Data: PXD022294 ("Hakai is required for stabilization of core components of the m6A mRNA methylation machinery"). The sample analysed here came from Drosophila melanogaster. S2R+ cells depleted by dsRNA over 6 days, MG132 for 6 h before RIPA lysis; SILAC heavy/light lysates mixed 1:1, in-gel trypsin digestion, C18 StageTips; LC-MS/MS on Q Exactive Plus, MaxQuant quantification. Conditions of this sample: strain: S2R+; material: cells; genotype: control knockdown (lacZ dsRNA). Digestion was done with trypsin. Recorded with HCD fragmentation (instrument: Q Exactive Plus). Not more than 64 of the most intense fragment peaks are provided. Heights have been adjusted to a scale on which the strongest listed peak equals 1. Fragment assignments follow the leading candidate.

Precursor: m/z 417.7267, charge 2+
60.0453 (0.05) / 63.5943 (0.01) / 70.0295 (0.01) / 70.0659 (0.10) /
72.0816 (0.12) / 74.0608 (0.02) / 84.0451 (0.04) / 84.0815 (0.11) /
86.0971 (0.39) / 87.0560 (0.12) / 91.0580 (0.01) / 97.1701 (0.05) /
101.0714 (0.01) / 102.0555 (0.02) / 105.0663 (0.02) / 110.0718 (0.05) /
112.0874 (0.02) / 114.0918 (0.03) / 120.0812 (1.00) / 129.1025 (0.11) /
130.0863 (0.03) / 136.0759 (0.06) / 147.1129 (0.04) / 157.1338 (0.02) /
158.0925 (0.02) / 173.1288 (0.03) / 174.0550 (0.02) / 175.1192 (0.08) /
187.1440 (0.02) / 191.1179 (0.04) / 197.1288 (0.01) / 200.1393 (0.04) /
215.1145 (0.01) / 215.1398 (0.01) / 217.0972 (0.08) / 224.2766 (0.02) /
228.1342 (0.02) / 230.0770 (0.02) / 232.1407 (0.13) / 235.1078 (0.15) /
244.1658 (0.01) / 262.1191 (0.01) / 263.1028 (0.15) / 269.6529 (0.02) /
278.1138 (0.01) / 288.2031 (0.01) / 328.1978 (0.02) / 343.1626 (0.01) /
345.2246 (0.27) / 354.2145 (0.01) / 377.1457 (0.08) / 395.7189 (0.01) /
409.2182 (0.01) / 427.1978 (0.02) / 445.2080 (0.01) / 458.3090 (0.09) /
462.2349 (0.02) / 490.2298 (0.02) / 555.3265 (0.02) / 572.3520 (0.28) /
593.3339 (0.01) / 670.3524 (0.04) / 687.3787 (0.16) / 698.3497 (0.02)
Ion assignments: 175.1192 [y1 +R]; 232.1407 [y2 +G]; 345.2246 [y3 +I]; 458.3090 [y4 +I]; 572.3520 [y5 +N]; 687.3787 [y6 +D]; 263.1028 [b2 +FD]; 377.1457 [b3 +N]; 490.2298 [b4 +I]; 158.0925 [y1-NH3]; 215.1145 [y2-NH3]; 328.1978 [y3-NH3]; 555.3265 [y5-NH3]; 670.3524 [y6-NH3]; 235.1078 [a2]; 462.2349 [a4]; 409.2182 [precursor-NH3 2+]; 200.1393 [internal NI-CO]; 228.1342 [internal NI]; 230.0770 [internal DN]; 343.1626 [internal DNI]; 86.0971 [immonium L/I]; 87.0560 [immonium N]; 112.0874 [immonium R-NH3]; 120.0812 [immonium F]
Likeliest peptide: FDNIIGR
Posterior probability: 99%
Precursor error: -0.8 ppm
Explained intensity: 70%
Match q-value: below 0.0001
Organism: Drosophila melanogaster
Precursor neutral mass: 833.439 Da